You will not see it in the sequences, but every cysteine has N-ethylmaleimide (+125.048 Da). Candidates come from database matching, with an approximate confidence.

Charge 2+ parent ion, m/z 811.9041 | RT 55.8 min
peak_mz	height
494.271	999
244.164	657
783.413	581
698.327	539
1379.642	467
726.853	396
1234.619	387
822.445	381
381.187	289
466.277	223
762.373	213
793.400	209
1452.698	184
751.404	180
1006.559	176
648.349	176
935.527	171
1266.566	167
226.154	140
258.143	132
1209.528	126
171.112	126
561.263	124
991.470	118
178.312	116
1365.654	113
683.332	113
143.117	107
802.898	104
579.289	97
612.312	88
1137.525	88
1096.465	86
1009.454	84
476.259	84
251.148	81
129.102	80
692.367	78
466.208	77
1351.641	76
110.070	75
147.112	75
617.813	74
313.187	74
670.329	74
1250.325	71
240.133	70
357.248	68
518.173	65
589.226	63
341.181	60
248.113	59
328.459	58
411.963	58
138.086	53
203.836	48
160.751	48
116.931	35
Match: VASMCAIAHQELPK
How sure: very strong, 99%
Modified residues: only the fixed ones
Chemical formula: C70H115N19O21S2
Error: -1.2 ppm
Matched intensity: 51%
Bond coverage: 13 of 13
Order taken from the database: none
Peak assignments: 147.11 y1+ | 244.16 y2+ | 357.25 y3+ | 751.40 y6+ | 822.45 y7+ | 935.53 y8+ | 1006.56 y9+ | 1234.62 y10+ | 617.81 y10++ | 1365.65 y11+ | 683.33 y11++ | 1452.70 y12+ | 726.85 y12++ | 762.37 y13++ | 171.11 b2+ | 258.14 b3+ | 1009.45 b9+ | 1137.53 b10+ | 1266.57 b11+ | 1379.64 b12+ | 129.10 y1-H2O+ | 226.15 y2-H2O+ | 240.13 b3-H2O+ | 143.12 a2+ | 1351.64 a12+ | 802.90 prec-H2O++ | 518.17 int. ASMC | 110.07 immonium H

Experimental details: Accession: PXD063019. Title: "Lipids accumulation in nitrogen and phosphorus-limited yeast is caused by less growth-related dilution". Species listed for the study: Yarrowia lipolytica and Rhodotorula toruloides. Sample details: strain: IFO0880; material: cells; method: label-free data-dependent acquisition, Orbitrap Fusion Lumos. The protease here was trypsin. Fragmentation type: HCD.